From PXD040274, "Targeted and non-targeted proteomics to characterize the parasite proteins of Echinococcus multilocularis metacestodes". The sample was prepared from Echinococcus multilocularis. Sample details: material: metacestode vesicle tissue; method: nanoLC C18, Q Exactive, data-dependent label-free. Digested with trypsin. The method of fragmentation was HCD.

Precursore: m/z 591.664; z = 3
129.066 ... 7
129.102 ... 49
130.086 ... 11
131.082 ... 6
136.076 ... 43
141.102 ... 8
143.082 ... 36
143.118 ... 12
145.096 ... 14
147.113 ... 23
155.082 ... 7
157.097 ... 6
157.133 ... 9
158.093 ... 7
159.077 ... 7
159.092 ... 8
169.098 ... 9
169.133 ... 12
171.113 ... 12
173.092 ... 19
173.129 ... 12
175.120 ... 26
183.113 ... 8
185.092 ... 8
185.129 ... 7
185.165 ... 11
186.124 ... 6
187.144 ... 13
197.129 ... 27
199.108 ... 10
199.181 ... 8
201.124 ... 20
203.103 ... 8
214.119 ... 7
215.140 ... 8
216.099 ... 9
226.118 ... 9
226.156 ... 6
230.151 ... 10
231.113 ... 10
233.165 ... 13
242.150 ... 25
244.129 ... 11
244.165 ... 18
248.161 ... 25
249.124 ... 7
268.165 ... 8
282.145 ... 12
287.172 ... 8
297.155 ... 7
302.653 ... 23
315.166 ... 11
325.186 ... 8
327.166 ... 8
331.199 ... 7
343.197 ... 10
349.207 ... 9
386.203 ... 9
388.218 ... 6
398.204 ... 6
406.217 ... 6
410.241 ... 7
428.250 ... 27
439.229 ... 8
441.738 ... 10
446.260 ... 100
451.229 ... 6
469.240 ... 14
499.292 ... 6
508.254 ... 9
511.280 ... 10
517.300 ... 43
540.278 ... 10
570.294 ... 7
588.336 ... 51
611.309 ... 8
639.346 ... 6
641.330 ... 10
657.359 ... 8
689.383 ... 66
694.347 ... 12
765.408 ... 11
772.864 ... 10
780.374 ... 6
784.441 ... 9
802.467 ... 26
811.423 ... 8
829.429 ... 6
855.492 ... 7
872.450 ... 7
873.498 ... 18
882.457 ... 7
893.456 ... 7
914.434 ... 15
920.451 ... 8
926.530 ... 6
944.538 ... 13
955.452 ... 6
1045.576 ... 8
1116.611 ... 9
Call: AAVTTGGVATAALTAAPTTK 0.99
PTMs: none; Share of listed intensity explained: 65%; Bond coverage: 14 of 19; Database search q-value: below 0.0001; Neutral mass: 1771.970 Da
Annotated peaks: y1-H2O = 129.10 | y1-NH3 = 130.09 | internal TG-CO = 131.08 | internal AP-CO = 141.10 | b2 = 143.08 | internal AV-CO = 143.12 | internal AT-CO = 145.10 | y1 = 147.11 | internal AT-H2O = 155.08 | internal GV = 157.10 | internal AL-CO = 157.13 | internal TG = 159.08 | internal AP = 169.10 | internal AV = 171.11 | internal AT = 173.09 | internal VT-CO = 173.13 | internal VT-H2O = 183.11 | internal TT-H2O = 185.09 | internal AL = 185.13 | internal LT-CO = 187.14 | internal LT-H2O = 197.13 | internal PT = 199.11 | internal VT = 201.12 | internal TT = 203.10 | internal GGV = 214.12 | internal LT = 215.14 | internal TGG = 216.10 | internal ATA-H2O = 226.12 | y2-H2O = 230.15 | b3 = 242.15 | internal ATA = 244.13 | y2 = 248.16 | internal TGGV = 315.17 | b4-H2O = 325.19 | y3-H2O = 331.20 | b4 = 343.20 | y3 = 349.21 | y4-H2O = 428.25 | y4 = 446.26 | y5-H2O = 499.29 | y17 3+ = 511.28 | y5 = 517.30 | b7-H2O = 540.28 | y6 = 588.34 | b8-H2O = 639.35 | b8 = 657.36 | y7 = 689.38 | y8 = 802.47 | b10-H2O = 811.42 | y9-H2O = 855.49 | y9 = 873.50 | y10-H2O = 926.53 | y10 = 944.54